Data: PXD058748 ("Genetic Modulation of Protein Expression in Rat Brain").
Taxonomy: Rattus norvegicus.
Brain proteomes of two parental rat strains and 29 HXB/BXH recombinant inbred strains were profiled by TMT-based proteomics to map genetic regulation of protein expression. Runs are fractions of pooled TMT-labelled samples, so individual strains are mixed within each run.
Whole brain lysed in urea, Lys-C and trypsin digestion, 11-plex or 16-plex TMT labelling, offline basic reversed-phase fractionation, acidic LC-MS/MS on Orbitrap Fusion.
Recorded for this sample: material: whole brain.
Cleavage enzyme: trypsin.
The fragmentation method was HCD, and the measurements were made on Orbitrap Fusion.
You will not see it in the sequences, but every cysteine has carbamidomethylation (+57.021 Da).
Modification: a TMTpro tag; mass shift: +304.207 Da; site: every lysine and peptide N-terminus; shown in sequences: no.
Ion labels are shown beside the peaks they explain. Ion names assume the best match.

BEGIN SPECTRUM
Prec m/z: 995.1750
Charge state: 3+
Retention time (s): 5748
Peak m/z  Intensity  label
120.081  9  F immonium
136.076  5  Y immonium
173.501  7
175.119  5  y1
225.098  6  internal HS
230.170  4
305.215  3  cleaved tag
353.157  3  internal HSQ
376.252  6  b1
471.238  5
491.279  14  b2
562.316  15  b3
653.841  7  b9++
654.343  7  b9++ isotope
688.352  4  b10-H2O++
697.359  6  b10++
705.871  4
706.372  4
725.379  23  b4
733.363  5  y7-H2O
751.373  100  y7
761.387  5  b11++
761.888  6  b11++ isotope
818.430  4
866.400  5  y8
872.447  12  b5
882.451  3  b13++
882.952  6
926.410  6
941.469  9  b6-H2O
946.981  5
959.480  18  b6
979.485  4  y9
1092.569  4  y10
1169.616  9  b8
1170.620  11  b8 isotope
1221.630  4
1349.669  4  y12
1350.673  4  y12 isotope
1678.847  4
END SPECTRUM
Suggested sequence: ADAYFSPIHSQLEQLLDPSSFTGR (prob. 0.99)
Elemental formula: C128[13C]7H204N32[15N]2O42 | Theoretical neutral mass: 2982.5048 Da | Intensity explained: 85% | Cleavages seen: 17 of 23 | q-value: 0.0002 | Protein match: Adenylosuccinate lyase (Adsl, A6HSY1) | Residues: 429-452 | Precursor neutral mass: 2982.503 Da